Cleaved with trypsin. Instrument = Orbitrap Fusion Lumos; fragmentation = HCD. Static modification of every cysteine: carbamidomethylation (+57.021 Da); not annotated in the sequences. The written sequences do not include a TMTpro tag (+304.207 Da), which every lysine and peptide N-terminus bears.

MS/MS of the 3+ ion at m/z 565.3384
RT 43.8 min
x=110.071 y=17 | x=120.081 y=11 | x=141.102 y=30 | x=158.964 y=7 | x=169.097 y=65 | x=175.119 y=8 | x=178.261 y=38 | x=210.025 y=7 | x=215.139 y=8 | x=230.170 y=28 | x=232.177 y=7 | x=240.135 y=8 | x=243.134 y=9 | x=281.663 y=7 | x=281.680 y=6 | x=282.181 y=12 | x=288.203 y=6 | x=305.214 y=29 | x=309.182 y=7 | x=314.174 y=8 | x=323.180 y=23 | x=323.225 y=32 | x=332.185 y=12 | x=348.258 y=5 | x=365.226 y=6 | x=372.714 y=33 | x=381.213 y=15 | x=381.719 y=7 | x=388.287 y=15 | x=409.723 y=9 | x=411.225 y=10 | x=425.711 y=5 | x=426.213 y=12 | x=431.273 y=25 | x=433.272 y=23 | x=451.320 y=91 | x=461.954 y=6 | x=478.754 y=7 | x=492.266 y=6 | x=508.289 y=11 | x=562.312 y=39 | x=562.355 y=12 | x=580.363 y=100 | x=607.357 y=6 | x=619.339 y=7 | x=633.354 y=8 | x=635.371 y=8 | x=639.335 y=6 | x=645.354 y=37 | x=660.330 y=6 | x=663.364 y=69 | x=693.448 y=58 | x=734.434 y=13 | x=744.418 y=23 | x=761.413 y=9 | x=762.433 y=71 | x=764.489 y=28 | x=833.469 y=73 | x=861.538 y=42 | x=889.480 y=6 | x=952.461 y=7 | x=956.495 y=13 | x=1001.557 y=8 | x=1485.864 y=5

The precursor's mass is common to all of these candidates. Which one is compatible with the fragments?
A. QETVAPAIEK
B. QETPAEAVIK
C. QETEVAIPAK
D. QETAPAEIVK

A, namely QETVAPAIEK. The counts of b and y ions that match are 12 for A, 4 for B, 4 for C and 4 for D.

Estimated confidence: 0.99
Peak annotations: {"141.102": "int. AP-CO", "169.097": "int. AP", "215.139": "int. IE-CO", "240.135": "int. APA", "243.134": "int. IE", "281.680": "y_2-H2O^2", "282.181": "int. PAI", "305.214": "whole tag", "314.174": "int. AIE", "411.225": "int. PAIE", "431.273": "y_5^2", "433.272": "b_1", "451.320": "y_1", "562.312": "b_2", "562.355": "y_2-H2O", "580.363": "y_2", "635.371": "a_3", "645.354": "b_3-H2O", "663.364": "b_3", "693.448": "y_3", "734.434": "a_4", "744.418": "b_4-H2O", "762.433": "b_4", "764.489": "y_4", "833.469": "b_5", "861.538": "y_5", "1001.557": "b_7"}